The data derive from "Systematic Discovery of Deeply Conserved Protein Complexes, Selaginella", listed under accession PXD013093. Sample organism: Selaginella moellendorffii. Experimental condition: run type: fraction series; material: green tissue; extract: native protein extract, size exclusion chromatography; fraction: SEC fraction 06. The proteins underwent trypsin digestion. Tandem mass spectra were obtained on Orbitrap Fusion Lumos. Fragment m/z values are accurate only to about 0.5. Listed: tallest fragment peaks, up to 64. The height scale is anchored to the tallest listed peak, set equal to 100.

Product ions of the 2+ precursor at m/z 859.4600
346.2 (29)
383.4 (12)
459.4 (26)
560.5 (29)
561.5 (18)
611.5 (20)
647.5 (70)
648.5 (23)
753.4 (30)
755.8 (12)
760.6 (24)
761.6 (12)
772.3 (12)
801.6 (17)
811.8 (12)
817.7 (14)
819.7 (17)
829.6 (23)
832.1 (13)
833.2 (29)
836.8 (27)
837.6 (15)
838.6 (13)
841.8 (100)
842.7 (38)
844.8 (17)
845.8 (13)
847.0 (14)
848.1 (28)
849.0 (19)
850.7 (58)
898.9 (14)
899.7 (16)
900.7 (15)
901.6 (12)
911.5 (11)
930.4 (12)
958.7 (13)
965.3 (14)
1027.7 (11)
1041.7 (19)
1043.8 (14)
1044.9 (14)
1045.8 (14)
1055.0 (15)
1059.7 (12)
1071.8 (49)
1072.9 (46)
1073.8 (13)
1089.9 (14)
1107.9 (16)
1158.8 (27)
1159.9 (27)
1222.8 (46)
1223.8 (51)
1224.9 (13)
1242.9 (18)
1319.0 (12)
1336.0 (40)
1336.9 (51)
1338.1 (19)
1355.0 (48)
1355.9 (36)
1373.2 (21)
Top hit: VLAVLDW[Dioxidation]ELSTLGNR, 0.90
Elemental formula: C76H124N20O25
Monoisotopic mass: 1716.9046 Da
Explained intensity: 41%
Peak labels:
346.2 (29) "y3"
383.4 (12) "b4"
459.4 (26) "y4"
560.5 (29) "y5"
561.5 (18) "none"
611.5 (20) "b6"
647.5 (70) "y6"
648.5 (23) "y6 13C"
753.4 (30) "y13++"
755.8 (12) "none"
760.6 (24) "y7"
761.6 (12) "y7 13C"
772.3 (12) "none"
801.6 (17) "none"
811.8 (12) "none"
817.7 (14) "none"
819.7 (17) "none"
829.6 (23) "b7"
832.1 (13) "none"
833.2 (29) "none"
836.8 (27) "none"
837.6 (15) "none"
838.6 (13) "none"
841.8 (100) "none"
842.7 (38) "none"
844.8 (17) "none"
845.8 (13) "none"
847.0 (14) "none"
848.1 (28) "none"
849.0 (19) "none"
850.7 (58) "precursor-H2O++"
898.9 (14) "none"
899.7 (16) "none"
900.7 (15) "none"
901.6 (12) "none"
911.5 (11) "none"
930.4 (12) "none"
958.7 (13) "b8"
965.3 (14) "none"
1027.7 (11) "none"
1041.7 (19) "none"
1043.8 (14) "a9"
1044.9 (14) "none"
1045.8 (14) "none"
1055.0 (15) "none"
1059.7 (12) "none"
1071.8 (49) "b9"
1072.9 (46) "none"
1073.8 (13) "none"
1089.9 (14) "none"
1107.9 (16) "none"
1158.8 (27) "b10"
1159.9 (27) "none"
1222.8 (46) "y10"
1223.8 (51) "none"
1224.9 (13) "none"
1242.9 (18) "none"
1319.0 (12) "none"
1336.0 (40) "y11"
1336.9 (51) "none"
1338.1 (19) "none"
1355.0 (48) "b12-H2O"
1355.9 (36) "b12-H2O 13C"
1373.2 (21) "none"